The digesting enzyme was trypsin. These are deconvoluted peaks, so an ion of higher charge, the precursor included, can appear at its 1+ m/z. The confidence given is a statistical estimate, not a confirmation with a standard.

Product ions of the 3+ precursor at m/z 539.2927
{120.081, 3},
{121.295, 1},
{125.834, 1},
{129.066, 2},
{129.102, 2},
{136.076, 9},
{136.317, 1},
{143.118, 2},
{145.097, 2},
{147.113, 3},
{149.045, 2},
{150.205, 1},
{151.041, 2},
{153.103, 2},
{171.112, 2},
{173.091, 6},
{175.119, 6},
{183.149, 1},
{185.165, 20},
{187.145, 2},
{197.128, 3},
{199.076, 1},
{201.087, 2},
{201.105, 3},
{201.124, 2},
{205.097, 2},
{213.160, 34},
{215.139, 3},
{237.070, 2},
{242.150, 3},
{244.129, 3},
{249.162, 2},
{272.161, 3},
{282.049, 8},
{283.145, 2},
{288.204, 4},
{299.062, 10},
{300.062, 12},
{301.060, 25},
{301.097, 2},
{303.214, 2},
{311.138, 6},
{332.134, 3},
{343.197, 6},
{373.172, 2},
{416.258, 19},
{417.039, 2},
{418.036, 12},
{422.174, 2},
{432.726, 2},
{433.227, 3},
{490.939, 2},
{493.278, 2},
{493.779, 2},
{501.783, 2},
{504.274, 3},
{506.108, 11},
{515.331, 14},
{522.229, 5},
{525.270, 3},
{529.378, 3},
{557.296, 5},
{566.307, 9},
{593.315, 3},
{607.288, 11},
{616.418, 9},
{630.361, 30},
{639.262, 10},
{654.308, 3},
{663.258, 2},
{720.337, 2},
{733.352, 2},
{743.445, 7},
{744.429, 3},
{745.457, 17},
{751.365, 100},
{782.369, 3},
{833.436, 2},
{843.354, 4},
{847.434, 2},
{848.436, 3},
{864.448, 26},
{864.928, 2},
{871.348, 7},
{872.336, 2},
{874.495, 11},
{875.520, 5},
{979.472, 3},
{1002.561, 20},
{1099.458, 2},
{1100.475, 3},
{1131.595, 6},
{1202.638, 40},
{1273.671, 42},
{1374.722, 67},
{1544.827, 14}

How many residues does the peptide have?
A total of 15 residues.

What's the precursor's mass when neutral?
A neutral mass of 1614.856 Da follows from (m/z − 1.00728) × 3.

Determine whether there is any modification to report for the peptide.
No, none.

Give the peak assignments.
y1 +K at 147.11 | y2 +R at 303.21 | y4 +LL at 529.38 | y5 +S at 616.42 | y6 +E at 745.46 | y7 +E at 874.50 | y8 +Q at 1002.56 | y8^2 at 501.78 | y9 +E at 1131.60 | y9^2 at 566.31 | y10 +A at 1202.64 | y11 +A at 1273.67 | y12 +T at 1374.72 | y14 +GL at 1544.83 | b2 +AG at 129.07 | b3 +L at 242.15 | b4 +T at 343.20 | y1-18 at 129.10 | y8-17^2 at 493.28 | y9-18^2 at 557.30 | y10-17^2 at 593.32 | internal TAA at 244.13 | internal GLT at 272.16 | internal TAAE at 373.17 | y8-17^2 M+1 at 493.78

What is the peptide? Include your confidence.
1) AGLTAAEQEESLLRK - near certain

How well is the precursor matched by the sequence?
Referenced to the computed m/z of 539.2932, the error is -0.9 ppm.

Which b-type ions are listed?
b2, b3 and b4.